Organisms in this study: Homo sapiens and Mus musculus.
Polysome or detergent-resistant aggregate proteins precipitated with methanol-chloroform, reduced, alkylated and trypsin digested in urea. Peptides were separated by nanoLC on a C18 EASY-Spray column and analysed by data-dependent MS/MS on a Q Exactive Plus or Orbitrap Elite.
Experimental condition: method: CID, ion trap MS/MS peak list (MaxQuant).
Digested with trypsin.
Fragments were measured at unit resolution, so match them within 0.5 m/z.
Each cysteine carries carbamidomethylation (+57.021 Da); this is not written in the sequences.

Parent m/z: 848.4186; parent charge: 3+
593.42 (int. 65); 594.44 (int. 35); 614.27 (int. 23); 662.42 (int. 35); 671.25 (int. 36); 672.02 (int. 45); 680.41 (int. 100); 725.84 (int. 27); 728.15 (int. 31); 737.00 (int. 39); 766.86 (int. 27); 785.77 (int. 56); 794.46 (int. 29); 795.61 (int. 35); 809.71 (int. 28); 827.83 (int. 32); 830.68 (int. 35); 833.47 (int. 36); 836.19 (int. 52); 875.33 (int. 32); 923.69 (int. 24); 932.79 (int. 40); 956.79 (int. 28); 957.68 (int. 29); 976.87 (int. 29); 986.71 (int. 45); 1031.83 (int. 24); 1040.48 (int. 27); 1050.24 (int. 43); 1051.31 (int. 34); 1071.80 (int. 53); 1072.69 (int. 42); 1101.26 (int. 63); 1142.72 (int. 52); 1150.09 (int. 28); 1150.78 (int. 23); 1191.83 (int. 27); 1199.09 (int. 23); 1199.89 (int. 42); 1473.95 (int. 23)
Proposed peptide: [Carbamyl]-ATGATQQDANASSLLDIYSFWLK - doubtful, 30%
Peak annotations: y4 = 593.42, y5 or b14^2+ = 680.41, b16-H2O^2+ = 785.77, b16^2+ = 794.46, b18-H2O^2+ = 923.69, b18^2+ = 932.79, y7 = 956.79, y18^2+ = 1050.24, y8 = 1071.80, y8 13C = 1072.69, b21^2+ = 1142.72, b22^2+ = 1199.09